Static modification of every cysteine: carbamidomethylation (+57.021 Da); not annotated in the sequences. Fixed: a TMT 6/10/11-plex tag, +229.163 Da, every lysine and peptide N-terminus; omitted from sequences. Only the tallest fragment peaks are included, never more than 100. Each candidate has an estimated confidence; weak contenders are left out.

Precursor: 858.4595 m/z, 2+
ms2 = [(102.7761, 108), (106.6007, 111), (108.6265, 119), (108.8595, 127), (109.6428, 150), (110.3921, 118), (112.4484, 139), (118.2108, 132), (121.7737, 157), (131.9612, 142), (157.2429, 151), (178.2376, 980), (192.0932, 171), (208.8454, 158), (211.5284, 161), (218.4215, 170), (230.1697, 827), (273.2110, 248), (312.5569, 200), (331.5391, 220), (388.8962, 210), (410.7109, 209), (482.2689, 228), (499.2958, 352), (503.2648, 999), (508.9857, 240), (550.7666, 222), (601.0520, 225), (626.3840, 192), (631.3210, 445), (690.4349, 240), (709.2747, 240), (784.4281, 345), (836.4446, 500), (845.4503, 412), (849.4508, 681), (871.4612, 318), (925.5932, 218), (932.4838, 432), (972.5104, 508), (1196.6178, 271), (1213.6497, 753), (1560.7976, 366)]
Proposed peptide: ASDQLTSPSTPLGGR
Probability correct: 90%
PTMs: only the fixed ones | Formula: C69[13C]4H123N20[15N]O26 | Explained intensity: 52% | Protein: TBC1 domain family member 9B (TBC1D9B, A0ABI7ZFV4)
Matched peaks: 499.2958 y5+, 784.4281 y8+, 871.4612 y9+, 972.5104 y10+, 1213.6497 y12+, 503.2648 b3+, 631.3210 b4+, 845.4503 b6+, 932.4838 b7+, 482.2689 y5-NH3+, 1196.6178 y12-NH3+, 273.2110 a1+, 849.4508 parent-H2O++, 230.1697 tag ion

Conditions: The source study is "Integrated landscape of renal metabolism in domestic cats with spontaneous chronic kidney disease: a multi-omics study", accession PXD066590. The sample originates from Felis catus. Cleaved with trypsin. Data were collected on Orbitrap Fusion Lumos.